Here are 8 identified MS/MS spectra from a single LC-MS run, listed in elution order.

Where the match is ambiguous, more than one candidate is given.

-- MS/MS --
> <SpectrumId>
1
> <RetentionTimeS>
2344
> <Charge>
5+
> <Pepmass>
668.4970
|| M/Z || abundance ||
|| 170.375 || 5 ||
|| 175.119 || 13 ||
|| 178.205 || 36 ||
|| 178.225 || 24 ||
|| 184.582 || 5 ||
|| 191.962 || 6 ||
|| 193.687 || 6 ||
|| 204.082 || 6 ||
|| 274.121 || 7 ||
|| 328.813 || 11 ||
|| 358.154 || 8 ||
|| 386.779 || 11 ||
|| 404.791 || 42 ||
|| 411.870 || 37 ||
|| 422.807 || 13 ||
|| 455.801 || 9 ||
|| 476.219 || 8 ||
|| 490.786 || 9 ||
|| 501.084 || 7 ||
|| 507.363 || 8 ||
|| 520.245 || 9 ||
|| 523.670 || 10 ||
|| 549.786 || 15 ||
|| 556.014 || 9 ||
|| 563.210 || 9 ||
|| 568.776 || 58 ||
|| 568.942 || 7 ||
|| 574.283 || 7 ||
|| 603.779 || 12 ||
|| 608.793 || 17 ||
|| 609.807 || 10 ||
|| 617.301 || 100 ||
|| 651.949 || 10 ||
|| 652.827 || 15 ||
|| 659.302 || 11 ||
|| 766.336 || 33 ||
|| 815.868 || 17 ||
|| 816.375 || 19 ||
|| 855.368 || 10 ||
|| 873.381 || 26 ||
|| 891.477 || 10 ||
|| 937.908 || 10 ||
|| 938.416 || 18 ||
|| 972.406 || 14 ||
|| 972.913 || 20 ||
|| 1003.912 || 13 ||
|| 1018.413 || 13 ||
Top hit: GYHLNEEGTRC[+57.0215]VDVDEC[+57.0215]APPAEPC[+57.0215]GRGHR
Estimated probability: 90%
Intensity explained: 50%; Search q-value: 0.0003; Taxon: Macaca mulatta; Observed mass: 3337.449 Da
Fragment annotation: y1 175.12, y9^2 520.25, y10^2 568.78, y11^2 617.30, y11^3 411.87, y12^2 652.83, b3 358.15, b13^2 766.34, b14^2 815.87, b15^2 873.38, b16^2 937.91, y8-17^2 476.22, y11-17^2 608.79, b14^2 13C 816.38, b16^2 13C 938.42

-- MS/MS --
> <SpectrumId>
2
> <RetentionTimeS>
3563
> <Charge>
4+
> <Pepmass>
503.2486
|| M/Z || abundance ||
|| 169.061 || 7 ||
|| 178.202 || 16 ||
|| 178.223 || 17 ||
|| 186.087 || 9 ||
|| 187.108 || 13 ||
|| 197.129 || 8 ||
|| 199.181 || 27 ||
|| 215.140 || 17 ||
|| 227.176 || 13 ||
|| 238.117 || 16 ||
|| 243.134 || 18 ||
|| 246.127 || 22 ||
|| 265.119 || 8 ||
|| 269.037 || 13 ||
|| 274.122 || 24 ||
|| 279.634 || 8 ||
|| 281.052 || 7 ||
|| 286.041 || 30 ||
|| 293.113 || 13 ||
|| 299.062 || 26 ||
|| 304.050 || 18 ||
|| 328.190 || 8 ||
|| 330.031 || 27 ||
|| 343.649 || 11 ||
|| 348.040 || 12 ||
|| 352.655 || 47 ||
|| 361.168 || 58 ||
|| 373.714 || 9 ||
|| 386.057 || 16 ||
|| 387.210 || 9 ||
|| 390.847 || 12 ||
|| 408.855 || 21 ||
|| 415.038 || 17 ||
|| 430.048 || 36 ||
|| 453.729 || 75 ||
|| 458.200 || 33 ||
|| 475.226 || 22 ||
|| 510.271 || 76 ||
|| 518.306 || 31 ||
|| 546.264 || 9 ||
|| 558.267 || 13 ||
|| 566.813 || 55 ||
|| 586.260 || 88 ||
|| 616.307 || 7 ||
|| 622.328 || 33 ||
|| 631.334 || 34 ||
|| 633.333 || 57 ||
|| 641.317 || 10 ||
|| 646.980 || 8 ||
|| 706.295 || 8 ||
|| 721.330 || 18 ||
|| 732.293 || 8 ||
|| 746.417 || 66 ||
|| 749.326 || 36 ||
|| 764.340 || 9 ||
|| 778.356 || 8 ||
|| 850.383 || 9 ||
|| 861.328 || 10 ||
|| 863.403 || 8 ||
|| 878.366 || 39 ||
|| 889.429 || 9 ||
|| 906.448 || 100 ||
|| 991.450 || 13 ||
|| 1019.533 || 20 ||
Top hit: ADRDQYELLC[+57.0215]LDNTRK
Estimated probability: 99%
Intensity explained: 65%; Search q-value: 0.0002; Observed mass: 2008.965 Da
Fragment annotation: y4 518.31, y5 633.33, y6 746.42, y6^2 373.71, y7 906.45, y7^2 453.73, y8 1019.53, y8^2 510.27, y9^2 566.81, y10^2 631.33, y15^3 646.98, b4 458.20, b5 586.26, b6 749.33, b7 878.37, b8 991.45, y5-17 616.31, y7-17 889.43, y10-18^2 622.33, b2-18 169.06, b6-17 732.29, a5 558.27, a6 721.33, int. LL-28 199.18, int. EL-28 215.14, int. LL 227.18, int. EL 243.13, int. LC[+57.0215]-28 246.13, int. YE-28 265.12, int. LC[+57.0215] 274.12, int. YE 293.11, int. LLC[+57.0215] 387.21

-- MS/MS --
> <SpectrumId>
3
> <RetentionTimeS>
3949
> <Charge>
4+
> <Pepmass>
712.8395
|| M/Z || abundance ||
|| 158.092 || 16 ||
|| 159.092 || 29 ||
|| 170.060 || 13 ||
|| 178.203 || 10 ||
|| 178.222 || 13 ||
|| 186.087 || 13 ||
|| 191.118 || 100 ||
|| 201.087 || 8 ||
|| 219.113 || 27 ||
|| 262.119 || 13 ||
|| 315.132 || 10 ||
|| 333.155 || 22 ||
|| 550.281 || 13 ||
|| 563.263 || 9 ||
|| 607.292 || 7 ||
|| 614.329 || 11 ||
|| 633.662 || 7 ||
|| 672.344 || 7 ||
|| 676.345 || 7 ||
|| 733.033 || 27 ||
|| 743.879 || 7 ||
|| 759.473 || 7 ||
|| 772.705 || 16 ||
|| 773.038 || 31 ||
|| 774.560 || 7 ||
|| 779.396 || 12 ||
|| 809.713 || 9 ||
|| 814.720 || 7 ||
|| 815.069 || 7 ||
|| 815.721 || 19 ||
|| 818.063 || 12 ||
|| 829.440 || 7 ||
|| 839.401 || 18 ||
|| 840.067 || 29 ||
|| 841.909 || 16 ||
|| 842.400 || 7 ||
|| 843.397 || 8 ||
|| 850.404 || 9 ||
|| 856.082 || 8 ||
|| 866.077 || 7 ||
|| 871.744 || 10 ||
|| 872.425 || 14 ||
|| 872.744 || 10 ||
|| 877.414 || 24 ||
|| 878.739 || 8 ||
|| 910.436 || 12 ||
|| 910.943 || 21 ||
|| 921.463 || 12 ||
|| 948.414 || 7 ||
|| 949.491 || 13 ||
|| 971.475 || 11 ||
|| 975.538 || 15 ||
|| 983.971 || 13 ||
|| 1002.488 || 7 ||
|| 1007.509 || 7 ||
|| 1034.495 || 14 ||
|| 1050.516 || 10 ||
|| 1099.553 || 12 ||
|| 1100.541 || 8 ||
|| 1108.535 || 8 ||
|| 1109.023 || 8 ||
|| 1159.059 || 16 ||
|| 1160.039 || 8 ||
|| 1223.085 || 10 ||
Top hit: AFNAETFTFHADM[+15.9949]C[+57.0215]TLSEKEKQVK
Estimated probability: 90%
Intensity explained: 42%; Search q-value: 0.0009; Observed mass: 2847.329 Da
Fragment annotation: y6 759.47, y14^2 841.91, y15^2 910.44, y15^3 607.29, y16^2 983.97, y17^2 1034.50, y19^3 772.71, y20^2 1223.09, y20^3 815.72, y21^3 839.40, y22^3 877.41, b2 219.11, b3 333.16, a2 191.12, int. NAE 315.13, y19^3 13C 773.04, y15^2 13C 910.94

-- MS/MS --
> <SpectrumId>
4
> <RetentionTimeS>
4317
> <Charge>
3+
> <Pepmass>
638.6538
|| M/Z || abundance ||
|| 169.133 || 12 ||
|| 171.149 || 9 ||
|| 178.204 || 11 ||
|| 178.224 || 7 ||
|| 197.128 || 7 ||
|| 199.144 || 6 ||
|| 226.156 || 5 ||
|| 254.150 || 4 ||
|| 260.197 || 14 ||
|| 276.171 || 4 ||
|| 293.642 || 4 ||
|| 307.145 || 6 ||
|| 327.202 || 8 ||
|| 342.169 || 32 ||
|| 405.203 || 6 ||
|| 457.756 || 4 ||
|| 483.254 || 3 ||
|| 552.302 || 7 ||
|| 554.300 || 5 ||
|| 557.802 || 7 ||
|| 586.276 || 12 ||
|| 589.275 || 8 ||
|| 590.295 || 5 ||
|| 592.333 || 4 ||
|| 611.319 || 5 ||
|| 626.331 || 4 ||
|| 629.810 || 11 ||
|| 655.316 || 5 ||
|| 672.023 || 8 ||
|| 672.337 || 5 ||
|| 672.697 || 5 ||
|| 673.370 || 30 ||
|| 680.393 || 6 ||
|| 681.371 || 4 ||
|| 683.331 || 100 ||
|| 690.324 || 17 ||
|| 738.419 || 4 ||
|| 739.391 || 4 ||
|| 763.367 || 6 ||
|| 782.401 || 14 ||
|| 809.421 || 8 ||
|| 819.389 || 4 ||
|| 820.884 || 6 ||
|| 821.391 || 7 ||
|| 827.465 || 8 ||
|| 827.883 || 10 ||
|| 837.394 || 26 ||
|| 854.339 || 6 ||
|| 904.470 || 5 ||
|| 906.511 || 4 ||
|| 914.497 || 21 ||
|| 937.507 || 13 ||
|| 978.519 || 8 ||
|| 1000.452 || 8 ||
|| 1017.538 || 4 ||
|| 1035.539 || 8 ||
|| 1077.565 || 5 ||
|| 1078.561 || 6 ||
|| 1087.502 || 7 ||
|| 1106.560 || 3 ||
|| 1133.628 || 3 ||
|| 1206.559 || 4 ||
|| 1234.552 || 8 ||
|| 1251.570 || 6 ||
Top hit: MVRSDTFYSFKYEIK
Estimated probability: 99%
Intensity explained: 28%; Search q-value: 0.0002; Taxon: Macaca mulatta; Observed mass: 1912.940 Da
Fragment annotation: y2 260.20, y4 552.30, y5 680.39, y6 827.47, y7 914.50, y7^2 457.76, y8 1077.57, b5 589.28, b6 690.32, b7 837.39, b8 1000.45, b9 1087.50, b10 1234.55, b12^2 763.37, b13^2 827.88, b7-18 819.39, a10 1206.56, y8 13C 1078.56

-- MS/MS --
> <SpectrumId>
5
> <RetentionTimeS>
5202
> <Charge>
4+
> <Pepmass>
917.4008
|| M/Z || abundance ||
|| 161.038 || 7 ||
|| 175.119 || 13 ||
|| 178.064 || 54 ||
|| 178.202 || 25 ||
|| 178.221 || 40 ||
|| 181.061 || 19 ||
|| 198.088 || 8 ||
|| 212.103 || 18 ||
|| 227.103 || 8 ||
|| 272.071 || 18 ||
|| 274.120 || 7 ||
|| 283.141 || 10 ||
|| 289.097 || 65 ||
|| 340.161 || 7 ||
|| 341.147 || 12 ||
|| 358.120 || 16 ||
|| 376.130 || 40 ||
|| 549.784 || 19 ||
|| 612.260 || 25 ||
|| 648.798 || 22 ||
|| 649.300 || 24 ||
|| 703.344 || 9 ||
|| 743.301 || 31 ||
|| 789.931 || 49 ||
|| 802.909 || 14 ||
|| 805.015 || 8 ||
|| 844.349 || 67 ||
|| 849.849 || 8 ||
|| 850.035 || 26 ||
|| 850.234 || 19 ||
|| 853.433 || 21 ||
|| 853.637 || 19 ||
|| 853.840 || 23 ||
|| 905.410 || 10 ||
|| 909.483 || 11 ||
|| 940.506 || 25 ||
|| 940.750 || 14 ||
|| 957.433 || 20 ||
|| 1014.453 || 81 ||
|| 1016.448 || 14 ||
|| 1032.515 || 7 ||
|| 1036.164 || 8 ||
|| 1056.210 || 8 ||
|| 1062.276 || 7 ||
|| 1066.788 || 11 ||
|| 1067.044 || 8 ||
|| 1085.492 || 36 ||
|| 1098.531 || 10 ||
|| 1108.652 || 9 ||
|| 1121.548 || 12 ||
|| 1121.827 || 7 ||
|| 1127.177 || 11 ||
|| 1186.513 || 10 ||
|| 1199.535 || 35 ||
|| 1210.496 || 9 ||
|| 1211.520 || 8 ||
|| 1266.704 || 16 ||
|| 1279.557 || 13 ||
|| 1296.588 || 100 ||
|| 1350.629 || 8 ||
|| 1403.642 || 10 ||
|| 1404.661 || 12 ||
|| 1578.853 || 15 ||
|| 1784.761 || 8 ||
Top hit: C[+57.0215]QSWSSMTPHWHEKTPENFPNAGLTMNYC[+57.0215]R
Estimated probability: 90%
Intensity explained: 51%; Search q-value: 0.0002; Taxon: Macaca mulatta; Observed mass: 3665.574 Da
Fragment annotation: y1 175.12, y4 612.26, y5 743.30, y6 844.35, y7 957.43, y8 1014.45, y9 1085.49, y10 1199.54, y11 1296.59, y11^2 648.80, b2 289.10, b3 376.13, y11-17 1279.56, b2-17 272.07, b3-18 358.12, int. PN 212.10, int. PE 227.10, int. SW 274.12, int. PNA 283.14, int. PNAG 340.16, int. PEN 341.15, y11^2 13C 649.30

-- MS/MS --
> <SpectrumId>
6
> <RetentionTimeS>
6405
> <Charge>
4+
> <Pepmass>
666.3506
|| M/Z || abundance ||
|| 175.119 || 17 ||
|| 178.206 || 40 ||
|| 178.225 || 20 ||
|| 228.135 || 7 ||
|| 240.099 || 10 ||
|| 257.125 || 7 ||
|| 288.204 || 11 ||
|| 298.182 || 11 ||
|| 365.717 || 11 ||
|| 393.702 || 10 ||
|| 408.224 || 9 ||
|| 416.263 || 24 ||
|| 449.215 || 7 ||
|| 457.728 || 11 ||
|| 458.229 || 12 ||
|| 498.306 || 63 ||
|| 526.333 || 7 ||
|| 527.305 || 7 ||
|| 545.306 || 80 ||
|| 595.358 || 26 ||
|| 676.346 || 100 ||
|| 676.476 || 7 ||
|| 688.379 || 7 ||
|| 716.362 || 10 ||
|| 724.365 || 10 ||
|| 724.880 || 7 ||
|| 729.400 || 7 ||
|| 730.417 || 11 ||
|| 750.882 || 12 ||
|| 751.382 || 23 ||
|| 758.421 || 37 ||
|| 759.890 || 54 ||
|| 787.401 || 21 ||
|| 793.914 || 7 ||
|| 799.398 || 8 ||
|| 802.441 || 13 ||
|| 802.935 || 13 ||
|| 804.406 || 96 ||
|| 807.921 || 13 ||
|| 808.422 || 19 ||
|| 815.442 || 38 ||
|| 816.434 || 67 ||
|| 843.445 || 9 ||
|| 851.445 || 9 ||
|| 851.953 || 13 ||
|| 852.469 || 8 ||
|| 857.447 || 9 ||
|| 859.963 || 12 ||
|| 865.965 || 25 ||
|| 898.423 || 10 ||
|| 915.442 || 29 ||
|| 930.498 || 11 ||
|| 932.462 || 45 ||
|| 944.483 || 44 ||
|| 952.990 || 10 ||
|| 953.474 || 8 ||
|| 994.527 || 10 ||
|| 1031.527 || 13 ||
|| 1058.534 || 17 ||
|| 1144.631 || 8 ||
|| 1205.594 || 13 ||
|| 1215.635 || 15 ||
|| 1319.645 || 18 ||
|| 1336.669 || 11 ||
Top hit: LRVEPYGENFNKALVQQMEQLR
Estimated probability: 99%
Intensity explained: 79%; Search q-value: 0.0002; Observed mass: 2661.373 Da
Fragment annotation: y1 175.12, y2 288.20, y3 416.26, y4 545.31, y5 676.35, y6 804.41, y7 932.46, y8 1031.53, y12^2 729.40, y13^2 802.94, y14^2 859.96, y16^2 952.99, b4 498.31, b5 595.36, b5^2 298.18, b6 758.42, b7 815.44, b7^2 408.22, b8 944.48, b9 1058.53, b10 1205.59, b11 1319.65, b12^2 724.37, b13^2 759.89, b14^2 816.43, b15^2 865.97, y6-18^2 393.70, y7-17 915.44, y7-18^2 457.73, y14-17^2 851.45, b13-18^2 750.88, b13-17^2 751.38, b14-17^2 807.92, b15-17^2 857.45, int. VQ 228.14, int. QQ 257.13, y7-18^2 13C 458.23, b14-17^2 13C 808.42, y14-17^2 13C 851.95

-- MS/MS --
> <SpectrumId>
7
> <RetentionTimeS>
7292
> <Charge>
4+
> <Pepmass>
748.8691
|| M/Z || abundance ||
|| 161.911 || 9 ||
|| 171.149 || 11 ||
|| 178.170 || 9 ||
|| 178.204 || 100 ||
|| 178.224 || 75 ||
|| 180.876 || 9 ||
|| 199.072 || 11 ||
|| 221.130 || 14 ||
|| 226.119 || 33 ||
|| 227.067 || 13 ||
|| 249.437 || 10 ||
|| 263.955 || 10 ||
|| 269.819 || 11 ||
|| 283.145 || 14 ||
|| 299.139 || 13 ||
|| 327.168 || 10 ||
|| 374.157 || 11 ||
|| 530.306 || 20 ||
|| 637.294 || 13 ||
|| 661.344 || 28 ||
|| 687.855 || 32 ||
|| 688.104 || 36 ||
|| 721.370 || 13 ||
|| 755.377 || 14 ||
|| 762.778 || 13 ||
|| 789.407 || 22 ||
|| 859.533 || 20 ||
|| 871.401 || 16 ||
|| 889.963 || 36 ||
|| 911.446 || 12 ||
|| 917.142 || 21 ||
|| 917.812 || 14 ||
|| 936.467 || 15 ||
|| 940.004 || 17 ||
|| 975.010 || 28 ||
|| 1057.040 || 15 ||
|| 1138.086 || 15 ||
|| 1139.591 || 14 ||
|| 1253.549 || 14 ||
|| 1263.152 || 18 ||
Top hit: EDPQTFYYAVAVVKKDSDFQMNQLR
Estimated probability: 90%
Intensity explained: 28%; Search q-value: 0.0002; Observed mass: 2991.447 Da
Fragment annotation: y4 530.31, y5 661.34, y6 789.41, y7 936.47, y10 1253.55, y12^2 755.38, y15^2 889.96, y17^2 975.01, y19^2 1138.09, b2-18 227.07, int. PQT 327.17, int. PQTFY 637.29

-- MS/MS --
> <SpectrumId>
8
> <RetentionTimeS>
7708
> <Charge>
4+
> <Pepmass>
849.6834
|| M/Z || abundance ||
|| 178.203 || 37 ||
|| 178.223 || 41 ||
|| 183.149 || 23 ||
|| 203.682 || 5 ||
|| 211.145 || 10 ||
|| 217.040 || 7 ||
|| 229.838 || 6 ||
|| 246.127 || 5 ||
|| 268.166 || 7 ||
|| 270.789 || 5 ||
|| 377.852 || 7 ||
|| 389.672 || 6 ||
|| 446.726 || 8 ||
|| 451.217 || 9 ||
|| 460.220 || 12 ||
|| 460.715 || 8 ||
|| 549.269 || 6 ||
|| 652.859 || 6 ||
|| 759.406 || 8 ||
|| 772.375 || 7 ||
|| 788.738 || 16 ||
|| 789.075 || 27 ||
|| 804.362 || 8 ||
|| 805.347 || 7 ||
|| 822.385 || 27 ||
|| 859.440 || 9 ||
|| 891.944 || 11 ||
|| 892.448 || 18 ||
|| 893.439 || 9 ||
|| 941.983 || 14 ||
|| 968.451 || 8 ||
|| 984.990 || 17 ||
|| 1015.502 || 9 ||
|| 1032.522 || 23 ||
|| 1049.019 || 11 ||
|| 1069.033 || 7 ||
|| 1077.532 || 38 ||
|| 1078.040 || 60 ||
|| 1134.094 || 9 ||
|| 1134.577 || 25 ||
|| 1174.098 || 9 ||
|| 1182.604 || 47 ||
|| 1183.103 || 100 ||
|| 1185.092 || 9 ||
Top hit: C[+57.0215]LKDGTFPLPIGQSVTVTRDLEGTYLC[+57.0215]QAR
Estimated probability: 90%
Intensity explained: 66%; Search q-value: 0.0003; Observed mass: 3394.704 Da
Fragment annotation: y8 968.45, y15^2 891.94, y17^2 984.99, y18^2 1049.02, y19^2 1077.53, y20^2 1134.09, y21^2 1182.60, y21^3 788.74, b7 822.39, b8^2 460.22, b9 1032.52, y7-18 893.44, y19-17^2 1069.03, y21-17^2 1174.10, b7-18 804.36, b7-17 805.35, b8-18^2 451.22, b9-17 1015.50, a2 246.13, int. PIG 268.17, y21^3 13C 789.08, y15^2 13C 892.45, y19^2 13C 1078.04, y21^2 13C 1183.10

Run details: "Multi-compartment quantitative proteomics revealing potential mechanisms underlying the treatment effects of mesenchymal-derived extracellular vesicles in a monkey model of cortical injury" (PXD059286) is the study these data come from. Sample origin: Macaca mulatta. Peptides were generated by digestion with trypsin. The spectra come from Orbitrap Fusion Lumos, and fragmentation was by HCD.